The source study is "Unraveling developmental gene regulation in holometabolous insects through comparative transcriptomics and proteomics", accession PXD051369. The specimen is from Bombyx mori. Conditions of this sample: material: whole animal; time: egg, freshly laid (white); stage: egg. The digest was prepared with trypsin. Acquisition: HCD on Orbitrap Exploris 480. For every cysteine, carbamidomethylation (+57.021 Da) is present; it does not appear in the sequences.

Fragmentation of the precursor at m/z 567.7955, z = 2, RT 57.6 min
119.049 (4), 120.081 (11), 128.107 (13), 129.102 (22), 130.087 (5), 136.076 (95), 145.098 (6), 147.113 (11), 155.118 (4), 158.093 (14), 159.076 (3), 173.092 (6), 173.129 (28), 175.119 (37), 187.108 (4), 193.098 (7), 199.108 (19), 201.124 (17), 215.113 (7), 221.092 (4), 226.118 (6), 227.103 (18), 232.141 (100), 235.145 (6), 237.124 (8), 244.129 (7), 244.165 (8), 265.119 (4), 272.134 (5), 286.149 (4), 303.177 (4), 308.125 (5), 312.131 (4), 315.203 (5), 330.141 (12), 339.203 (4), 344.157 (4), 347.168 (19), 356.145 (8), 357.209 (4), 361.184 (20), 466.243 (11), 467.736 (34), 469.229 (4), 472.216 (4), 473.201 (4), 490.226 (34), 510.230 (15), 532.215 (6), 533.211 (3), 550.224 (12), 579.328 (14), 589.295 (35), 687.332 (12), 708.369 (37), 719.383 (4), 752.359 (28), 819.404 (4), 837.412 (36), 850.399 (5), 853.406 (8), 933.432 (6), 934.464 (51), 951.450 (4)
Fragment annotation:
ion	m/z
y1	175.12
y2	303.18
y3	466.24
y4	579.33
y5	708.37
y6	837.41
y7	934.46
y7(2+)	467.74
b2	201.12
y1-NH3	158.09
y2-NH3	286.15
y6-H2O	819.40
a2	173.13
TP internal	199.11
PE internal	227.10
PEE internal	356.15
PEEL internal	469.23
immonium Y	136.08
Ranked matches:
  VTPEELYQR (prob. 99%)
Modifications: none; Elemental formula: C50H79N13O17; Calculated mass: 1133.5717 Da; Explained intensity: 46%; Observed mass: 1133.576 Da; Order not shown by the fragments: V1-T2
Likely co-fragmented peptide: DKLSAGDYTYVEGER, charge 3, m/z 568.27; its peaks: b2 244.13, y3 361.18, y4 490.23, y5 589.30, b7 687.33, y6 752.36, b8 850.40, y7 853.41, b9 951.45